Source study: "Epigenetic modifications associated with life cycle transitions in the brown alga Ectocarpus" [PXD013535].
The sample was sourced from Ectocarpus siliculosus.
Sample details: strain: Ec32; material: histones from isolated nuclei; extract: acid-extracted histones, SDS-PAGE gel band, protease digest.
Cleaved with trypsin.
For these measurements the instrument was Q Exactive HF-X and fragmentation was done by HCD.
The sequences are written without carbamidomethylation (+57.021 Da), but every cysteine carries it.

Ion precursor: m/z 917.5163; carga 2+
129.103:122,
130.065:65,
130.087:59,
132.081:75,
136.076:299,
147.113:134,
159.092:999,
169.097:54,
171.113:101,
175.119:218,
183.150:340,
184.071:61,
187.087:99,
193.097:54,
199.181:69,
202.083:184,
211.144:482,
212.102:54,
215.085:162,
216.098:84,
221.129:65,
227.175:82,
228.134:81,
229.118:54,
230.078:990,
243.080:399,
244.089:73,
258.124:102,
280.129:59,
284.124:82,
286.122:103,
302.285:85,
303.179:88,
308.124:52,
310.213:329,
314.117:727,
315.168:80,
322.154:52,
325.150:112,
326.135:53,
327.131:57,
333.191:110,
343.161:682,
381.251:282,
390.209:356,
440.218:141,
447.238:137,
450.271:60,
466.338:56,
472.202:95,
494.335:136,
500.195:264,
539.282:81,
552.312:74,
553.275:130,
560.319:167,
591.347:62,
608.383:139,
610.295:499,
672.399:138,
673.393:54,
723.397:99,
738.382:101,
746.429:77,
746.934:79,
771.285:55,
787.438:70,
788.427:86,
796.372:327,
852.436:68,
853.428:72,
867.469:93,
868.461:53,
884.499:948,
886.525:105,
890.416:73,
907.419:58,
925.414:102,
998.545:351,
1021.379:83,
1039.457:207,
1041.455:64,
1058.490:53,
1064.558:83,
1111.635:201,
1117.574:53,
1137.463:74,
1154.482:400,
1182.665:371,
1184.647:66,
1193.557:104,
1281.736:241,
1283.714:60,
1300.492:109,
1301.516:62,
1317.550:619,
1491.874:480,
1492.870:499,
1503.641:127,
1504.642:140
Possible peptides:
* NDIPIVALNPGGILNWK | near certain
PTMs: none
Chemical formula: C85H136N22O23
Calculated mass: 1833.0149 Da
Explained intensity: 47%
Cleavages seen: 13 of 16
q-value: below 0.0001
Identified fragments: 129.103 is y(1)-H2O, 130.087 is y(1)-NH3, 147.113 is y(1), 159.092 is immonium W, 202.083 is a(2), 212.102 is PGG internal, 228.134 is GGI internal, 230.078 is b(2), 310.213 is PIV internal, 315.168 is a(3), 325.150 is b(3)-H2O, 326.135 is b(3)-NH3, 333.191 is y(2), 343.161 is b(3), 381.251 is PIVA internal, 440.218 is b(4), 447.238 is y(3), 494.335 is PIVAL internal, 552.312 is PGGILN internal, 560.319 is y(4), 723.397 is b(7), 746.429 is y(14)^2, 746.934 is y(14)^2 isotope, 787.438 is y(7), 867.469 is y(8)-NH3, 884.499 is y(8), 998.545 is y(9), 1111.635 is y(10), 1182.665 is y(11), 1281.736 is y(12), 1491.874 is y(14), 1492.870 is y(14) isotope
Probably co-isolated: CVAWYDNEWGYSQR (2+, m/z 917.39): 175.119 is y(1), 303.179 is y(2), 390.209 is y(3), 553.275 is y(4), 610.295 is y(5), 796.372 is y(6), 925.414 is y(7), 1039.457 is y(8), 1154.482 is y(9), 1317.550 is y(10), 1503.641 is y(11)